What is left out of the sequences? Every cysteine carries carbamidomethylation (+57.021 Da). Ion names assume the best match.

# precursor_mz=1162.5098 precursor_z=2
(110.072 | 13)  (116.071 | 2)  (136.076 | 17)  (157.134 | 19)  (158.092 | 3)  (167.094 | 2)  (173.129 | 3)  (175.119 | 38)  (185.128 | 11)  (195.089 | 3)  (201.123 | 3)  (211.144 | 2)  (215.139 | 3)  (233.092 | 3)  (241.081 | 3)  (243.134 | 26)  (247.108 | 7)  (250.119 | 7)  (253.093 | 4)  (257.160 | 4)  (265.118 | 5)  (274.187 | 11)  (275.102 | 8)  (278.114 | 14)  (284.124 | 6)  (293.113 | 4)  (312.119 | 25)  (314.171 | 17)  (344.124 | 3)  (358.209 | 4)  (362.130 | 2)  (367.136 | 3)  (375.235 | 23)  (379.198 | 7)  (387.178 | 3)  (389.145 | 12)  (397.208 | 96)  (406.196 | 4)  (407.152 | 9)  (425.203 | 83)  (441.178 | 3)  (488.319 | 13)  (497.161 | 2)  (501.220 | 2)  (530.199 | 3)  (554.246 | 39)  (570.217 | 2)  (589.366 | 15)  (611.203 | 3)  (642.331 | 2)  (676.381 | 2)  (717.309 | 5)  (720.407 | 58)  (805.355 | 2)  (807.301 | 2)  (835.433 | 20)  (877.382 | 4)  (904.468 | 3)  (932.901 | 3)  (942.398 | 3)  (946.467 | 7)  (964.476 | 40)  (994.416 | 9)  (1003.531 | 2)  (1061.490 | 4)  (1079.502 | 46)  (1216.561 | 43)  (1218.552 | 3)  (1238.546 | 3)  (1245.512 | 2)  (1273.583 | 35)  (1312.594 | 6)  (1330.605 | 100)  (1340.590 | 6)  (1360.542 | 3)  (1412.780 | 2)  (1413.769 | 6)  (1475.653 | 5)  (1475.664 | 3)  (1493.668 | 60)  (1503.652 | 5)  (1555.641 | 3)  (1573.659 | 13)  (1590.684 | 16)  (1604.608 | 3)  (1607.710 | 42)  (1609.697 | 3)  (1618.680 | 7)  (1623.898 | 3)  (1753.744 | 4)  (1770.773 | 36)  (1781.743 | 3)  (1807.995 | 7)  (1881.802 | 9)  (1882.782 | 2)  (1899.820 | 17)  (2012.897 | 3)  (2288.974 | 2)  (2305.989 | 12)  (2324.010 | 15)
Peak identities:
ion	m/z
y12	1330.61
a4	397.21
b4	425.20
y13	1493.67
y6	720.41
y9	1079.50
y10	1216.56
y14	1607.71
y8	964.48
b5	554.25
y1	175.12
y15	1770.77
y11	1273.58
int(IE)	243.13
b3	312.12
y3	375.24
y7	835.43
int(AI-CO)	157.13
int(EAI)	314.17
y16	1899.82
immonium Y	136.08
y14-NH3	1590.68
y5	589.37
prec	2324.01
int(YN)	278.11
immonium H	110.07
y4	488.32
int(AI)	185.13
y2	274.19
y16-H2O	1881.80
b8	994.42
int(EY-H2O)	275.10
y8-H2O	946.47
int(YN-CO)	250.12
y12-H2O	1312.59
a3	284.12
b6	717.31
int(EY-CO)	265.12
int(EY)	293.11
y3-NH3	358.21
y15-NH3++	877.38
y2-NH3	257.16
int(HD)	253.09
int(IEY)	406.20
y15-NH3	1753.74
y9-H2O	1061.49
b14	1604.61
int(GH)	195.09
b2	241.08
y1-NH3	158.09
int(TV-CO)	173.13
int(TL)	215.14
int(TV)	201.12
int(GGHD)	367.14
b12	1360.54
int(YNY)	441.18
y13-H2O	1475.66
y17	2012.90
int(GH-CO)	167.09
b11	1245.51
y16-NH3	1882.78
int(HDED)	497.16
int(EYNY)	570.22
Suggested sequence: [Gln->pyro-Glu]-QEAIEYNYGGHDEDMTLTVR, 0.99
Theoretical neutral mass: 2323.0063 Da; Error: -0.5 ppm; Matched intensity: 88%; Backbone bonds with an ion: 18 of 19; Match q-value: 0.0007; Protein match: Ubiquitin carboxyl-terminal hydrolase 7 (LOC126912510, A0A9R0F3U9); Organism: Spodoptera frugiperda; Neutral mass: 2323.005 Da; Stretches of unproven order: Q1-E2

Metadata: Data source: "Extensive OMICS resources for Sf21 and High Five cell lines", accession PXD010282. Species in the dataset: Spodoptera frugiperda and Trichoplusia ni. Experimental condition: strain: Sf21; material: cells; extract: tryptic peptides, high pH reversed-phase prefractionated; method: MaxQuant Andromeda peak list, HCD FTMS. Cleaved with trypsin. The peak lists were processed by MaxQuant, which moves fragments of known charge to their 1+ m/z.